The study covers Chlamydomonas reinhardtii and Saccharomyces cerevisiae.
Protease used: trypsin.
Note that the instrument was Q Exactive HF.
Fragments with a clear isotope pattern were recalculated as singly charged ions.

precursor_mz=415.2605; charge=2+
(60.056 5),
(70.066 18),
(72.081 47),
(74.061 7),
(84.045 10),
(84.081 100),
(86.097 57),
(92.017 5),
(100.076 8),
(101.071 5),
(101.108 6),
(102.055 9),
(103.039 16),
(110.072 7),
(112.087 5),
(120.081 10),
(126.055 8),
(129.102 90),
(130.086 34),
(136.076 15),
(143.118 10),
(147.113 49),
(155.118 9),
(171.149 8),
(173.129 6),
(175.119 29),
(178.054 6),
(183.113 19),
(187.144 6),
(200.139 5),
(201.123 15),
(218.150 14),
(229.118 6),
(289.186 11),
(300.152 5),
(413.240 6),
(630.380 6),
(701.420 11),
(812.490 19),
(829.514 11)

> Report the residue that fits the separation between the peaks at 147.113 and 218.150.
The peaks are 71.037 apart, matching alanine (A) with residue mass 71.037.

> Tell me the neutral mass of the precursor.
828.506 Da, i.e. (m/z − 1.00728) × 2.

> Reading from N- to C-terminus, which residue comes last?
Lysine, written K.

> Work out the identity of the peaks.
84.08 -> immonium K-NH3, 129.10 -> y1-H2O, 86.10 -> immonium L/I, 147.11 -> y1, 130.09 -> y1-NH3, 183.11 -> b2-NH3, 201.12 -> y2-NH3, 218.15 -> y2, 701.42 -> y7, 829.51 -> precursor, 289.19 -> y3, 101.11 -> a1, 630.38 -> y6, 413.24 -> int ADLL, 200.14 -> b2

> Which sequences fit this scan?
KADLLAAK (confident, 99%)

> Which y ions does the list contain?
y1, y2, y3, y6 and y7.

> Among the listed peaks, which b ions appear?
b2.

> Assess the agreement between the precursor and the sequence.
Error -0.5 ppm vs. calculated m/z 415.2607.